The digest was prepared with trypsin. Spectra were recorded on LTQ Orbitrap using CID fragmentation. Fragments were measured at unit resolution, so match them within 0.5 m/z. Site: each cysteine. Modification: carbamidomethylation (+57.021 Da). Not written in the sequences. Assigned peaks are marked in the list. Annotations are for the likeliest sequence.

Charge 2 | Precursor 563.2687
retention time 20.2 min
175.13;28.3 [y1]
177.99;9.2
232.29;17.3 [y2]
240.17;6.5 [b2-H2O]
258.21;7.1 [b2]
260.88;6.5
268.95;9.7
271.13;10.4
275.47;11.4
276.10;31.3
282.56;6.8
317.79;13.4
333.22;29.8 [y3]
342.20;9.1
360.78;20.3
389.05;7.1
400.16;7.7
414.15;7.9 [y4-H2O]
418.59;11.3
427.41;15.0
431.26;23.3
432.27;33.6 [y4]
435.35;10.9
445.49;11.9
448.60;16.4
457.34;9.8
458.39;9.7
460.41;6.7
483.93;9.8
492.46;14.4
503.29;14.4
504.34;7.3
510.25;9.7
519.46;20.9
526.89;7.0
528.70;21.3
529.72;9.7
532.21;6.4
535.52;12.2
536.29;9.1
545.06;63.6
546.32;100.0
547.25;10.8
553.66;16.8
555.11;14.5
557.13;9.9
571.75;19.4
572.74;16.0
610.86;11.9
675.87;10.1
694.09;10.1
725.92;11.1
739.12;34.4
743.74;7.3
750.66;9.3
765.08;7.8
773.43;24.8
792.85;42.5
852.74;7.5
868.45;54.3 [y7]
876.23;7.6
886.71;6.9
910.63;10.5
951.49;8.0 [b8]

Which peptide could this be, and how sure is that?
- (ac)-SKECFVTGR	0.90

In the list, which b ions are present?
b2 and b8.

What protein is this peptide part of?
Large ribosomal subunit protein bL28 (rpmB, A0A2T5IAH3), residues 2 to 10.

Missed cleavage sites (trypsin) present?
1: after K2.